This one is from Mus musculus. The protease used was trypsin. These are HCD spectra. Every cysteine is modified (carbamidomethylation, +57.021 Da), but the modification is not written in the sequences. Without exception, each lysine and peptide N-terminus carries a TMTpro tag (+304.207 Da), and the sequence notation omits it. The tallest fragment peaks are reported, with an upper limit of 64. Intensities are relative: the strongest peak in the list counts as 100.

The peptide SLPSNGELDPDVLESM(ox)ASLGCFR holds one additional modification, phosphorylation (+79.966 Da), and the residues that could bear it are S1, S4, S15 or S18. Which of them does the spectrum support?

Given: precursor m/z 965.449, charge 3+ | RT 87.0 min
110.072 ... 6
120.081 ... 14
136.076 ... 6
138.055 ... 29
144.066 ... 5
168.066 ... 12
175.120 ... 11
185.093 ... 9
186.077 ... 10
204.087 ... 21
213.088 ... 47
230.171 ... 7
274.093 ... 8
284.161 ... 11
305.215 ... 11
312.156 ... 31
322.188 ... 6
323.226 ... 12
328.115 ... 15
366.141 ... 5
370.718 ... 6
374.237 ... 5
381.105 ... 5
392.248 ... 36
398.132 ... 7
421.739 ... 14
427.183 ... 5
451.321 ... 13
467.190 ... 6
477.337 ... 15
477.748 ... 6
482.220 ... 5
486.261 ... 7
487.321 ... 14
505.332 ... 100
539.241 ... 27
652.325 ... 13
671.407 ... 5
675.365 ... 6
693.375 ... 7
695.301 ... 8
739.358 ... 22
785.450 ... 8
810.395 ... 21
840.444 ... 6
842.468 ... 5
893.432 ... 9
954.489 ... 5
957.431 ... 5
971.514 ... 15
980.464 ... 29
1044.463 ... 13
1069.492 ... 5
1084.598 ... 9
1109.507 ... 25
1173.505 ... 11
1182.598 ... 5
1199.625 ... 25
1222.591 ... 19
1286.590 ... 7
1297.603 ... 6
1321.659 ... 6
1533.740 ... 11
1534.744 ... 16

A modification at S4 accounts for b1 at 392.248 and b2 at 505.332, whereas one at S1 does not. The evidence from y9 at 1044.463, y10 at 1173.505 and y11 at 1286.590 fits S4 and not S15. Fits S4, not S18: y6 at 739.358, y7 at 810.395 and y9 at 1044.463. S4 is the modified position, so the peptide reads SLPS(ph)NGELDPDVLESM(ox)ASLGCFR.

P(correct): 0.99
Assigned peaks:
ion	m/z
b2	505.332
DP internal	213.088
b1	392.248
PDV internal	312.156
y9-64	980.464
y4	539.241
b9-98	1199.625
y10-64	1109.507
y6	739.358
y7	810.395
y11-64	1222.591
y14-64 13C	1534.744
DPD internal	328.115
a2	477.337
b7-98	971.514
b2-18	487.321
F immonium	120.081
y5	652.325
y9	1044.463
y1	175.120
y10	1173.505
tag ion	305.215
y14-64	1533.740
y8-64	893.432
b8-98	1084.598
DP-28 internal	185.093
b5-98	785.450
y11	1286.590
b9	1297.603
y2	322.188
y12-64	1321.659
b6-98	842.468
y8	957.431
b4-98	671.407
b7	1069.492
y3	482.220
DPDV internal	427.183